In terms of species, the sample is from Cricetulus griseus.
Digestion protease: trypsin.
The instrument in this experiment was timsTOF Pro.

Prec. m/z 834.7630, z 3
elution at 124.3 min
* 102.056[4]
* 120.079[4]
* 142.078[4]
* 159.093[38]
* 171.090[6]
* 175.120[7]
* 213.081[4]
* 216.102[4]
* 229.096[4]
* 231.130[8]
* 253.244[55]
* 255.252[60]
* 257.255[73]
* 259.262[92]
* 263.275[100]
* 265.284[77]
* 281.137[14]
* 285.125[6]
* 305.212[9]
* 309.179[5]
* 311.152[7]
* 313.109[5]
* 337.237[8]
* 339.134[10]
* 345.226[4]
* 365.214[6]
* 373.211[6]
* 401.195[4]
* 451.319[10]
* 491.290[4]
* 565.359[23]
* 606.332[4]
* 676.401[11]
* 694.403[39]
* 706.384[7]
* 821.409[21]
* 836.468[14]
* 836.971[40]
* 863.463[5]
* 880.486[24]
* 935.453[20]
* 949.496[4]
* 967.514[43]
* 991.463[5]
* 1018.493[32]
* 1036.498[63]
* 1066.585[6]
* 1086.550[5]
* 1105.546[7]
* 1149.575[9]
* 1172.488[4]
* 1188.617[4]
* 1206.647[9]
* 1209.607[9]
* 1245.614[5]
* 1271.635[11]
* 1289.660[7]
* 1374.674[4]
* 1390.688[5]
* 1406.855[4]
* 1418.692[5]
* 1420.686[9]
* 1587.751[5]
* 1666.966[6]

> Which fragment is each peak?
{"451.319": "y(1)", "565.359": "y(2)", "694.403": "y(3)", "880.486": "y(4)", "967.514": "y(5)", "1066.585": "y(6)", "491.290": "b(1)", "706.384": "b(3)", "821.409": "b(4)", "935.453": "b(5)", "1036.498": "b(6)", "1149.575": "b(7)", "676.401": "y(3)-H2O", "863.463": "y(4)-NH3", "949.496": "y(5)-H2O", "1018.493": "b(6)-H2O", "1418.692": "b(10)-H2O", "102.056": "Imm-E", "159.093": "Imm-W", "305.212": "tag ion"}

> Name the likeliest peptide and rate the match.
(tmtpro)-WNTDNTLGTEVSWENK(tmtpro)
Conf.: secure, 99%